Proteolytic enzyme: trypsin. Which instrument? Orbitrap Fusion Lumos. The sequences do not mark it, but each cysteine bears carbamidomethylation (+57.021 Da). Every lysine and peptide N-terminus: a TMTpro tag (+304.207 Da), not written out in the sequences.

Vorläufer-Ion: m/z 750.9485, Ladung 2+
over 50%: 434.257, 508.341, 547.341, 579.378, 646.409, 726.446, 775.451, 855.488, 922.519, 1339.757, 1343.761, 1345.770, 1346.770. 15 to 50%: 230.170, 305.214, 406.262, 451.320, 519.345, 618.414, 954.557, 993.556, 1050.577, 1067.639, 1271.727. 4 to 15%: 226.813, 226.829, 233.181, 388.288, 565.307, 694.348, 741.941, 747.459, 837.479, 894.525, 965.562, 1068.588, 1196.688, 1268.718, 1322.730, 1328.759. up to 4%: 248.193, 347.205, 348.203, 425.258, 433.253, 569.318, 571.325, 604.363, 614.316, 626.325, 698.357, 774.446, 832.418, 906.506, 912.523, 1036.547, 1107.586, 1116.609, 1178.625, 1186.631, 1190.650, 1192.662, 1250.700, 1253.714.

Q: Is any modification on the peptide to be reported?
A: None to report.

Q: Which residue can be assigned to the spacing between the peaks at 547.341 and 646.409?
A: The spacing comes out at 99.068. That corresponds to valine (V), residue mass 99.068.

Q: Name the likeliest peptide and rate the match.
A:
* ELVEFAGK (prob. 99%)

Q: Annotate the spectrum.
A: b1 (434.257), b4 (775.451), b2 (547.341), b3 (646.409), y2 (508.341), b5 (922.519), y4 (726.446), y5 (855.488), y3 (579.378), b6 (993.556), y6 (954.557), y1 (451.320), y7 (1067.639), cleaved tag (305.214), a1 (406.262), b7 (1050.577), a2 (519.345), a3 (618.414), a5 (894.525), a4 (747.459), prec-H2O^2 (741.941), y5-H2O (837.479), a6 (965.562)

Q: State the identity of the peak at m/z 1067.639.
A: The signal at m/z 1067.639 is annotated y7: the last 7 residues (LVEFAGK), charge 1+.

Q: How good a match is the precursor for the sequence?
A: Compared with the calculated m/z (750.9495), the error amounts to -1.4 ppm.

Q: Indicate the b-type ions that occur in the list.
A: b1, b2, b3, b4, b5, b6 and b7.